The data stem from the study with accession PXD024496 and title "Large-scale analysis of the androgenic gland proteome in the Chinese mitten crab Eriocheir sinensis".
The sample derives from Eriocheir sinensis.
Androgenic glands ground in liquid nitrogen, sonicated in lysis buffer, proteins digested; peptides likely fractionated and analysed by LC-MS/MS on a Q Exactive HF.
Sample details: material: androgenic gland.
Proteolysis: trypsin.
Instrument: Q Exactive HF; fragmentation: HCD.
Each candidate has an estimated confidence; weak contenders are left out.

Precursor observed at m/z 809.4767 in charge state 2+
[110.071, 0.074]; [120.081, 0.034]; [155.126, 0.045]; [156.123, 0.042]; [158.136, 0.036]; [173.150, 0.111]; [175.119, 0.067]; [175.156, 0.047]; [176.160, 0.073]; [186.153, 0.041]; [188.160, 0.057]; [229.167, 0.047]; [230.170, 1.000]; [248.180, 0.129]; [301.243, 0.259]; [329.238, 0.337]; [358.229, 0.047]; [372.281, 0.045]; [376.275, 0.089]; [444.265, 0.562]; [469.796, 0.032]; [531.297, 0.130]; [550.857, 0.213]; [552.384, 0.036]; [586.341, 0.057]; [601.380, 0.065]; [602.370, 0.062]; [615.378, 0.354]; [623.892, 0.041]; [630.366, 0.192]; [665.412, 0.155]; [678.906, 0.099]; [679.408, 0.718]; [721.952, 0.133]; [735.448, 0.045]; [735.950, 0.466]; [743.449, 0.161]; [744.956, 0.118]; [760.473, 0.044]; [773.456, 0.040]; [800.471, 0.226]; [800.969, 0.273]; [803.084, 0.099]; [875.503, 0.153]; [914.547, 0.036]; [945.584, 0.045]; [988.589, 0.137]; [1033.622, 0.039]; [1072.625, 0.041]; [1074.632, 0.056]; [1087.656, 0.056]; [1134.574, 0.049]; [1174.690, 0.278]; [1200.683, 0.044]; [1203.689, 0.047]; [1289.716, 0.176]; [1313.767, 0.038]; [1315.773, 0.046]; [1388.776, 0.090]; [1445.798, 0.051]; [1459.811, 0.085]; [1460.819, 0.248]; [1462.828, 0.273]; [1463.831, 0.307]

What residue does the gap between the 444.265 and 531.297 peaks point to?
Measured gap 87.032 versus residue mass 87.032: a match to serine (S).

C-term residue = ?
Glutamate [E].

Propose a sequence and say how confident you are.
[+229.1629]-VDSVLK[+229.1629]EQLE
Estimated probability: 0.99
Not ruled out: none found

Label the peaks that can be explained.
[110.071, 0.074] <unassigned>; [120.081, 0.034] <unassigned>; [155.126, 0.045] <unassigned>; [156.123, 0.042] <unassigned>; [158.136, 0.036] <unassigned>; [173.150, 0.111] <unassigned>; [175.119, 0.067] <unassigned>; [175.156, 0.047] <unassigned>; [176.160, 0.073] <unassigned>; [186.153, 0.041] <unassigned>; [188.160, 0.057] <unassigned>; [229.167, 0.047] <unassigned>; [230.170, 1.000] <cleaved tag>; [248.180, 0.129] <unassigned>; [301.243, 0.259] <a1>; [329.238, 0.337] <b1>; [358.229, 0.047] <unassigned>; [372.281, 0.045] <unassigned>; [376.275, 0.089] <unassigned>; [444.265, 0.562] <b2>; [469.796, 0.032] <unassigned>; [531.297, 0.130] <b3>; [550.857, 0.213] <b6++>; [552.384, 0.036] <unassigned>; [586.341, 0.057] <unassigned>; [601.380, 0.065] <unassigned>; [602.370, 0.062] <a4>; [615.378, 0.354] <b7++>; [623.892, 0.041] <unassigned>; [630.366, 0.192] <b4>; [665.412, 0.155] <unassigned>; [678.906, 0.099] <unassigned>; [679.408, 0.718] <b8++>; [721.952, 0.133] <unassigned>; [735.448, 0.045] <unassigned>; [735.950, 0.466] <b9++>; [743.449, 0.161] <b5>; [744.956, 0.118] <unassigned>; [760.473, 0.044] <unassigned>; [773.456, 0.040] <unassigned>; [800.471, 0.226] <p-H2O++>; [800.969, 0.273] <p-NH3++>; [803.084, 0.099] <unassigned>; [875.503, 0.153] <y5>; [914.547, 0.036] <unassigned>; [945.584, 0.045] <unassigned>; [988.589, 0.137] <y6>; [1033.622, 0.039] <unassigned>; [1072.625, 0.041] <unassigned>; [1074.632, 0.056] <unassigned>; [1087.656, 0.056] <y7>; [1134.574, 0.049] <unassigned>; [1174.690, 0.278] <y8>; [1200.683, 0.044] <unassigned>; [1203.689, 0.047] <unassigned>; [1289.716, 0.176] <y9>; [1313.767, 0.038] <unassigned>; [1315.773, 0.046] <unassigned>; [1388.776, 0.090] <unassigned>; [1445.798, 0.051] <unassigned>; [1459.811, 0.085] <unassigned>; [1460.819, 0.248] <unassigned>; [1462.828, 0.273] <unassigned>; [1463.831, 0.307] <unassigned>

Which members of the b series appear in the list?
b1, b2, b3, b4, b5, b6, b7, b8 and b9.

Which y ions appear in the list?
y5, y6, y7, y8 and y9.

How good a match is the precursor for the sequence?
The calculated m/z comes out at 809.4768, for an error of -0.1 ppm.

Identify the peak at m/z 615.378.
Peak at m/z 615.378, assigned b7++: the first 7 residues (VDSVLKE), charge 2+.